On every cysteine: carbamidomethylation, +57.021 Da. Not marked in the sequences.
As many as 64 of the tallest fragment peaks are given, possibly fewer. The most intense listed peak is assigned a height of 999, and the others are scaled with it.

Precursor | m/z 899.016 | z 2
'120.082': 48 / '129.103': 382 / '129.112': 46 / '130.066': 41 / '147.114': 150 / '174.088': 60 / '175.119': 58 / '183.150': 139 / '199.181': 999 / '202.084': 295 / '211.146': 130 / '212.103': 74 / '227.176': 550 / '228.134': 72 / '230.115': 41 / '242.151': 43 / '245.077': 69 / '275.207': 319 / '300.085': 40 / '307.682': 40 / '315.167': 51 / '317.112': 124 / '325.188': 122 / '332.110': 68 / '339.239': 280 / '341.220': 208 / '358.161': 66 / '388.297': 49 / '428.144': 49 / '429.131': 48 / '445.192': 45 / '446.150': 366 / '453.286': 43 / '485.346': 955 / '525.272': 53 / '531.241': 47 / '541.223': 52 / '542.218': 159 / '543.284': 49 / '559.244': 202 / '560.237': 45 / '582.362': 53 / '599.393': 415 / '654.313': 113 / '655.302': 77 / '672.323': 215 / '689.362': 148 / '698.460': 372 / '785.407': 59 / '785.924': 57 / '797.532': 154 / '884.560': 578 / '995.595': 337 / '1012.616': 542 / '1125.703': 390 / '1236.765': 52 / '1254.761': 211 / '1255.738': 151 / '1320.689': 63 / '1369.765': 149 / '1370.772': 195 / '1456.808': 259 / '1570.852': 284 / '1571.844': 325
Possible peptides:
- IINSDEIQSVVNPIKK [99%]
Modifications: none; Neutral mass: 1796.017 Da; Residues the ladder does not order: none
Assigned peaks: 147.11: y1 | 275.21: y2 | 388.30: y3 | 485.35: y4 | 599.39: y5 | 698.46: y6 | 797.53: y7 | 884.56: y8 | 1012.62: y9 | 1125.70: y10 | 1254.76: y11 | 1369.77: y12 | 1456.81: y13 | 1570.85: y14 | 785.92: y14++ | 227.18: b2 | 341.22: b3 | 543.28: b5 | 672.32: b6 | 785.41: b7 | 129.10: y1-H2O | 582.36: y5-NH3 | 995.60: y9-NH3 | 525.27: b5-H2O | 654.31: b6-H2O | 655.30: b6-NH3 | 199.18: a2 | 174.09: internal-NS-CO | 183.15: internal-PI-CO | 202.08: internal-NS | 211.15: internal-PI | 212.10: internal-NP | 228.13: internal-IN | 242.15: internal-IQ | 245.08: internal-DE | 315.17: internal-INS | 317.11: internal-NSD | 325.19: internal-NPI | 332.11: internal-SDE | 339.24: internal-PIK | 358.16: internal-DEI | 445.19: internal-SDEI | 453.29: internal-NPIK | 1370.77: y12 M+1 | 1571.84: y14 M+1

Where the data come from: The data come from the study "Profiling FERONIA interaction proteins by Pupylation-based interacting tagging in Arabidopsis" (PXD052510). Taxonomy: Arabidopsis thaliana. Conditions of this sample: strain: Col-0; extract: anti-FLAG immunoprecipitation of pupylated proteins. Proteolysis: trypsin. Instrument: Orbitrap Fusion Lumos (fragmentation by HCD).